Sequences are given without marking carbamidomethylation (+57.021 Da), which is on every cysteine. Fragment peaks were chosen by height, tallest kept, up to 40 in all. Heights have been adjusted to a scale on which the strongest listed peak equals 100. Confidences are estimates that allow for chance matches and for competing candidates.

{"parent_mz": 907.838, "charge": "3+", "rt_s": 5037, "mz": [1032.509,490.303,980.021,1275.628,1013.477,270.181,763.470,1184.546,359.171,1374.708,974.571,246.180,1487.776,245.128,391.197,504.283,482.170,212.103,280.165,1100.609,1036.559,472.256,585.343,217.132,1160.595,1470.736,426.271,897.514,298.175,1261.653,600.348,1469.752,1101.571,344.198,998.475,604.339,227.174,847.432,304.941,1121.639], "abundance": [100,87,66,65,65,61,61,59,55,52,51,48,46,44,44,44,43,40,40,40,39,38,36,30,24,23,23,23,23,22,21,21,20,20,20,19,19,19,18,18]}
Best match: (-17.03)-QIPSIKLPNFILVDKGQNENPFVK - 0.99
PTMs: cyclisation to pyroglutamate on the N-terminus | Formula: C127H201N31O35 | Share of listed intensity explained: 78% | Cleavages seen: 14 of 23 | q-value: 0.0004
Ions assigned: 246.180 [y(2)], 490.303 [y(4)], 604.339 [y(5)], 847.432 [y(7)], 1032.509 [y(9)], 1160.595 [y(10)], 1275.628 [y(11)], 1374.708 [y(12)], 1487.776 [y(13)], 980.021 [y(17)++], 1036.559 [y(18)++], 1100.609 [y(19)++], 763.470 [b(7)], 974.571 [b(9)], 1121.639 [b(10)], 1469.752 [y(13)-H2O], 1470.736 [y(13)-NH3], 391.197 [b(4)-H2O], 504.283 [b(5)-H2O], 212.103 [internal-PN], 217.132 [internal-PF-CO], 227.174 [internal-IL], 245.128 [internal-PF], 280.165 [internal-IPS-H2O], 298.175 [internal-IPS], 344.198 [internal-PFV], 359.171 [internal-PNF], 426.271 [internal-PSIK], 472.256 [internal-LPNF], 585.343 [internal-PNFIL]

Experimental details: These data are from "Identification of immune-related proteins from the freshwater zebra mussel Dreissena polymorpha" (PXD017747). The sample was prepared from Dreissena polymorpha. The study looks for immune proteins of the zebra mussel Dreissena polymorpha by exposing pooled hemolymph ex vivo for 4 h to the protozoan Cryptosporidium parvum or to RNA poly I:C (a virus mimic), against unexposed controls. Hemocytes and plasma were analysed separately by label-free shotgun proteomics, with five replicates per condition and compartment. Enzyme: trypsin. The experiment used Q Exactive HF as its mass spectrometer.